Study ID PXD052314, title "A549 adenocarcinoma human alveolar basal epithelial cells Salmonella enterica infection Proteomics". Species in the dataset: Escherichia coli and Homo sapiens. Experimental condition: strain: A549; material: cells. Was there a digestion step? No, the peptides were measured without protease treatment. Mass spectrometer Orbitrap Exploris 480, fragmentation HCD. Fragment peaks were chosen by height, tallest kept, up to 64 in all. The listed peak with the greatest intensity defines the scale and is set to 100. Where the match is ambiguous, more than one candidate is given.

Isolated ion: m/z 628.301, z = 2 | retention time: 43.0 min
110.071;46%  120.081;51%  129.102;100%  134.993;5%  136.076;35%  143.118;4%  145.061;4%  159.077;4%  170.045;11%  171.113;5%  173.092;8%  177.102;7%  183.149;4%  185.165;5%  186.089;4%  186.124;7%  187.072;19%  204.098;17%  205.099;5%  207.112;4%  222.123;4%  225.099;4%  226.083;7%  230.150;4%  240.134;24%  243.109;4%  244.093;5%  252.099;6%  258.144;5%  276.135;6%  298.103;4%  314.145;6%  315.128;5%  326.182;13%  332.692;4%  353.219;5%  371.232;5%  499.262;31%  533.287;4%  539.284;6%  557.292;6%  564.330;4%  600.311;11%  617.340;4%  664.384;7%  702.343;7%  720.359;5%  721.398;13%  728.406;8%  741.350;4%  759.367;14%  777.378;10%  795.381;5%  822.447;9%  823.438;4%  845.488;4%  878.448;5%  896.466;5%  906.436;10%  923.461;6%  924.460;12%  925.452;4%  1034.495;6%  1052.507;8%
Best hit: EKLGEYGFQNA
Confidence in the match: 0.99
Could also be: none close
Formula: C56H82N14O19 | Explained intensity: 39% | Cleavages seen: 7 of 10 | Protein match: Albumin (ALB, P02769) | Protein's organism: Bos taurus | Precursor neutral mass: 1254.587 Da
Fragment matches: 120.081 [imm. F] | 136.076 [imm. Y] | 186.089 [y2-H2O+] | 187.072 [y2-NH3+] | 204.098 [y2+] | 230.150 [a2+] | 240.134 [b2-H2O+] | 258.144 [b2+] | 314.145 [y3-H2O+] | 315.128 [y3-NH3+] | 353.219 [b3-H2O+] | 371.232 [b3+] | 539.284 [b5-H2O+] | 557.292 [b5+] | 702.343 [b6-H2O+] | 720.359 [b6+] | 759.367 [b7-H2O+] | 777.378 [b7+] | 906.436 [b8-H2O+] | 924.460 [b8+] | 1034.495 [b9-H2O+] | 1052.507 [b9+]
Probable second peptide in the scan: RQVDTKTGKLKIGTYTGPLQHGI/4 at m/z 628.61, with 326.182 [y3+] | 499.262 [b4+] | 600.311 [b5+] | 721.398 [y7+] | 728.406 [b6+] | 822.447 [y8+]